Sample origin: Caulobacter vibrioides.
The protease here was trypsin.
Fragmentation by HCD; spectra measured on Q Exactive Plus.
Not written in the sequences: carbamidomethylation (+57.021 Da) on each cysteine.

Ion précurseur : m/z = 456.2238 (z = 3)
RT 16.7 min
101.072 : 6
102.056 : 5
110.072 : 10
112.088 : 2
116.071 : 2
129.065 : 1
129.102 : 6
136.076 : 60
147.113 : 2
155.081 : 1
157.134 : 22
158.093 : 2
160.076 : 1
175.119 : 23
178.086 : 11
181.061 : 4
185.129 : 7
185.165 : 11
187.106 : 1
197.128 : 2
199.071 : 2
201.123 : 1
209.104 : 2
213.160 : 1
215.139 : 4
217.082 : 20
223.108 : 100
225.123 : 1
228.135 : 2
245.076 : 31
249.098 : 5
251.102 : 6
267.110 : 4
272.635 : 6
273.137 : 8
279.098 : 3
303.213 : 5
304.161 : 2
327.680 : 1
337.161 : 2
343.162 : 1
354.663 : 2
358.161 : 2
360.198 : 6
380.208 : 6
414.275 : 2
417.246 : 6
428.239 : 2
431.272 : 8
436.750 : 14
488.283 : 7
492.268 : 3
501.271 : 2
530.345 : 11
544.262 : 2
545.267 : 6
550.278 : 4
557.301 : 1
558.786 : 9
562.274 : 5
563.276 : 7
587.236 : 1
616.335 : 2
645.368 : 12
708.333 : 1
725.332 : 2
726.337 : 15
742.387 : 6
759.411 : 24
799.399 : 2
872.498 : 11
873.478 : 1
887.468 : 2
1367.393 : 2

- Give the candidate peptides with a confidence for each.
  SYDELNDVQKR
Assignment confidence: confident

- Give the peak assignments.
  y(1) +R at 175.119, y(2) +K at 303.213, y(3) +Q at 431.272, y(4) +V at 530.345, y(5) +D at 645.368, y(6) +N at 759.411, y(6) 2+ at 380.208, y(7) +L at 872.498, y(7) 2+ at 436.750, y(8) 2+ +E at 501.271, y(9) 2+ +D at 558.786, b(2) +SY at 251.102, y(1)-NH3 at 158.093, y(6)-NH3 at 742.387, y(7)-NH3 2+ at 428.239, y(8)-H2O 2+ at 492.268, y(9)-NH3 2+ at 550.278, a(2) at 223.108, int(DE-CO) at 217.082, int(LN) at 228.135, int(DE) at 245.076, int(YD) at 279.098, int(LND) at 343.162, int(DEL) at 358.161, immonium Q at 101.072, immonium E at 102.056, immonium R-NH3 at 112.088, immonium Y at 136.076